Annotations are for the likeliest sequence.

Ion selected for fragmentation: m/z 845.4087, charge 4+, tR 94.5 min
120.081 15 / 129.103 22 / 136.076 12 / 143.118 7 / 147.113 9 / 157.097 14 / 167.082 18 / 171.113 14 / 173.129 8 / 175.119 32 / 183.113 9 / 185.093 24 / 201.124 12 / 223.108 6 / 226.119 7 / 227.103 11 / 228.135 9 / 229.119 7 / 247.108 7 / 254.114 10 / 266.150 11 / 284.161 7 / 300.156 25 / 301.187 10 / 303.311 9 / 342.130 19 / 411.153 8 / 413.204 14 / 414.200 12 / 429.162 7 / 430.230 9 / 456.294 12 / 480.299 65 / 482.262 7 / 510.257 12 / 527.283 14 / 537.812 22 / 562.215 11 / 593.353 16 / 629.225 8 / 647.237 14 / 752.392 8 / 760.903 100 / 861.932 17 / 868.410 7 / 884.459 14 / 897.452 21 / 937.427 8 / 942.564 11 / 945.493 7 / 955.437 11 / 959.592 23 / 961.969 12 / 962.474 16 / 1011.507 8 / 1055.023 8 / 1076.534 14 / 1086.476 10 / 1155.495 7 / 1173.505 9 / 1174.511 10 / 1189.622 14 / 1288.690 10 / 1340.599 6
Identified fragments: y1 +R at 175.119, y4 +PAL at 456.294, y5 +H at 593.353, y8 +PIR at 959.592, y8++ at 480.299, y9++ +D at 537.812, y13++ at 760.903, y15++ +SD at 861.932, y16++ +A at 897.452, y17++ +E at 961.969, y18++ +V at 1011.507, y19++ +S at 1055.023, b2 +IG at 171.113, b3 +E at 300.156, b5 +LN at 527.283, b8 +PED at 868.410, b9 +S at 955.437, b10 +M at 1086.476, b11 +S at 1173.505, y8-NH3 at 942.564, y13-NH3++ at 752.392, b5-NH3 at 510.257, b9-H2O at 937.427, b11-H2O at 1155.495, a2 at 143.118, internal SP-CO at 157.097, internal SP-H2O at 167.082, internal SP at 185.093, internal VE-CO at 201.124, internal PE at 227.103, internal LN at 228.135, internal VE at 229.119, internal PSV-H2O at 266.150, internal PSV at 284.161, internal PED at 342.130, internal PSVE at 413.204, internal GELN at 414.200, internal PEDS at 429.162, internal PYADD at 562.215, internal PEDSMS at 647.237, imm Y at 136.076, y17++ iso1 at 962.474, b11 iso1 at 1174.511
Leading candidate: IGELNPEDSMSPSVEASDPYADDPIRHPALR
Match confidence: 99%
Calculated monoisotopic mass: 3377.5834 Da
Share of listed intensity explained: 77%
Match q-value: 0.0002
Protein match: Sulfite oxidase, mitochondrial (Suox, Q8R086)
Location: 158-188
Organism: Mus musculus
Neutral mass: 3377.606 Da
Residues whose order the peaks leave open: I1-G2, L4-N5, P6-D8, S17-D18, P19-D22, P24-R26, P28-L30

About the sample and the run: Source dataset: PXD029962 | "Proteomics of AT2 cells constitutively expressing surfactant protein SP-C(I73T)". The sample comes from Mus musculus. Experimental condition: strain: C57BL/6J; material: isolated lung alveolar type 2 cells; genotype: wild type (WT/CreERT). The sample was digested using trypsin. Spectra were acquired by HCD fragmentation; the instrument was Q Exactive HF.